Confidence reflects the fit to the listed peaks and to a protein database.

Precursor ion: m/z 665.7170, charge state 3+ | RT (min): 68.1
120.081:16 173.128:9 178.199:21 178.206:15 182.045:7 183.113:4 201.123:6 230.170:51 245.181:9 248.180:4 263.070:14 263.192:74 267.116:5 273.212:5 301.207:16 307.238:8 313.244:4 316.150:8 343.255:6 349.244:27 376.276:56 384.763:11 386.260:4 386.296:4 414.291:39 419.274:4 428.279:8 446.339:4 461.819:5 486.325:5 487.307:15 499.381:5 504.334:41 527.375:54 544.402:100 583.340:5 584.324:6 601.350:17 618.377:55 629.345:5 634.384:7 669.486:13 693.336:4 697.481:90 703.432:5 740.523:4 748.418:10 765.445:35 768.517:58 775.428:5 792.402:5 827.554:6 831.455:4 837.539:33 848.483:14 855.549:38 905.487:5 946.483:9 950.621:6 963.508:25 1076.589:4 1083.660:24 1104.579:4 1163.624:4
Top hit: (+229.16)-ALLK(+42.01)ASLDM(+15.99)FNQK(+229.16)
Reliability: highly likely
Modifications: a TMT 6/10/11-plex tag on the N-terminus, acetylation on K4, oxidation on M9 and a TMT 6/10/11-plex tag on K13; Share of listed intensity explained: 72%; Bonds covered: 11 of 12; Protein: Hydroxymethylglutaryl-CoA synthase, mitochondrial (Hmgcs2, P54869); Position in protein: 355-367; Taxon: Mus musculus; Neutral mass: 1994.129 Da; Residues the ladder does not order: L7-D8
Marked peaks: 120.081 is F immonium | 173.128 is internal-SL-CO | 183.113 is internal-SL-H2O | 201.123 is internal-SL | 230.170 is intact tag | 263.070 is internal-DM(+15.99) | 273.212 is a1 | 301.207 is b1 | 316.150 is internal-SLD | 349.244 is b4^2+ | 376.276 is y1 | 384.763 is b5^2+ | 386.296 is a2 | 414.291 is b2 | 419.274 is b6-H2O^2+ | 428.279 is b6^2+ | 486.325 is y2-H2O | 487.307 is y2-NH3 | 499.381 is a3 | 504.334 is y2 | 527.375 is b3 | 601.350 is y3-NH3 | 618.377 is y3 | 669.486 is a4 | 697.481 is b4 | 740.523 is a5 | 748.418 is y4-NH3 | 765.445 is y4 | 768.517 is b5 | 827.554 is a6 | 837.539 is b6-H2O | 848.483 is y5-CH4SO | 855.549 is b6 | 950.621 is b7-H2O | 963.508 is y6-CH4SO | 1076.589 is y7-CH4SO | 1083.660 is b8 | 1163.624 is y8-CH4SO

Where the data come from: Origin (species): Mus musculus. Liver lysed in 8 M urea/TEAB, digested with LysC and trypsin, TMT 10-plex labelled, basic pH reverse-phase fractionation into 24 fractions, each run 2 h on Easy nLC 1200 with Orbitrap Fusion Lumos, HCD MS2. Sample conditions: run type: fraction series; material: liver; genotype: Hlcs floxed; time: 24 h fasted; tmt mix: eGFP-injected control and iCre-injected Hlcs liver knockout; fraction: 24. Proteins were subjected to digestion with trypsin. Fragmentation by HCD; spectra measured on Orbitrap Fusion Lumos.